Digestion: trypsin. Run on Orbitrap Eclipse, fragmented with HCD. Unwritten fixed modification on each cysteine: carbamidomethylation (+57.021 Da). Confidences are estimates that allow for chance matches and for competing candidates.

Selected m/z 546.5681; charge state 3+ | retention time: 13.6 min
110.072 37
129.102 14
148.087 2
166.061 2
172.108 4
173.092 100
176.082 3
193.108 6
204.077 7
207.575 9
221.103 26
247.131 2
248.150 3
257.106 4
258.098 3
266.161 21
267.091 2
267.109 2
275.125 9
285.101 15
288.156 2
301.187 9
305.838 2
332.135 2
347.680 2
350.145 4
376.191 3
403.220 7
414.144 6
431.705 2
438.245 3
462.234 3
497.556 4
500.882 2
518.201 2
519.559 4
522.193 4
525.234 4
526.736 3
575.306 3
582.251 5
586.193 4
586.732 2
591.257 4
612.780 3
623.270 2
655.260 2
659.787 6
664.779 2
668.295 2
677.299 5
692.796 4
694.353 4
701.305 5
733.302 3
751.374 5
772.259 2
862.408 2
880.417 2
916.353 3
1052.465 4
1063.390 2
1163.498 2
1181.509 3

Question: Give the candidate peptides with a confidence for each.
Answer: M[Oxidation]HEGDEGPGHHHKPG 90% or MH[Oxidation]EGDEGPGHHHKPG 10%
The site of the modification is ambiguous.

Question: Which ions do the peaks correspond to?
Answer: [(110.072, "imm(H)"), (173.092, "y2"), (207.575, "b3 2+"), (221.103, "b2-CH4SO"), (247.131, "int. HH-CO"), (257.106, "a2"), (266.161, "int. HK"), (267.091, "b2-H2O"), (267.109, "int. HE"), (275.125, "int. HH"), (285.101, "b2"), (288.156, "y5 2+"), (301.187, "y3"), (350.145, "b3-CH4SO"), (403.220, "int. HHK"), (414.144, "b3"), (438.245, "y4"), (462.234, "y9 2+"), (497.556, "y14 3+"), (522.193, "b5-CH4SO"), (525.234, "precursor-CH4SO 3+"), (575.306, "y5"), (586.193, "b5"), (612.780, "y12 2+"), (668.295, "y13-H2O 2+"), (677.299, "y13 2+"), (694.353, "int. PGHHHK"), (733.302, "b13 2+"), (772.259, "b7"), (1063.390, "b10")]